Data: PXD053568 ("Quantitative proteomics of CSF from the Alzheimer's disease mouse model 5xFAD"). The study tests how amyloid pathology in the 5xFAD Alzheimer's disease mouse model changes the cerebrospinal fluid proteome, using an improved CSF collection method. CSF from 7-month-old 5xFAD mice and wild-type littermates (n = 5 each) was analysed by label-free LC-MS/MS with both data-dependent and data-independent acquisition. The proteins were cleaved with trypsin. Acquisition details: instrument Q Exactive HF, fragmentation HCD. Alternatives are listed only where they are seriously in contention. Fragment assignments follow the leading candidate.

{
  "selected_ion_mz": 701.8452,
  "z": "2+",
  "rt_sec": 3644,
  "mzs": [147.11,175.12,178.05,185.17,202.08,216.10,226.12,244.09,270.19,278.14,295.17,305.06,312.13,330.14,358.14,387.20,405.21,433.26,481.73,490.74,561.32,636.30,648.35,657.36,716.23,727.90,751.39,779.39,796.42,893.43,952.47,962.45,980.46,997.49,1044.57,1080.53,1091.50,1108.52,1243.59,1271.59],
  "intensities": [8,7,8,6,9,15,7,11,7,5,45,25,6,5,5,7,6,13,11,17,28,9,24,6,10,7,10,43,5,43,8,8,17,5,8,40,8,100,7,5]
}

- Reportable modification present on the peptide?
  Nope.

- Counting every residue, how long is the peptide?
  Residue count: 11.

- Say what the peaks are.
  295.17	y2 +YL
270.19	b2 +RL
433.26	b3 +Y
561.32	b4 +Q
648.35	b5 +S
779.39	b6 +M
893.43	b7 +N
980.46	b8 +S
490.74	b8++
1108.52	b9 +Q
1271.59	b10 +Y
636.30	b10++
405.21	y3-H2O
962.45	b8-H2O
481.73	b8-H2O++
1091.50	b9-NH3
751.39	a6
952.47	a8
1080.53	a9
1243.59	a10
202.08	int. NS
216.10	int. QS
312.13	int. NSQ-H2O
330.14	int. NSQ

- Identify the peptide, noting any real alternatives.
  {"RLYQSMNSQYL": "99%"}

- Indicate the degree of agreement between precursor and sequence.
  The expected m/z is 701.8428, making the error +3.4 ppm.

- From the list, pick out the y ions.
  y2.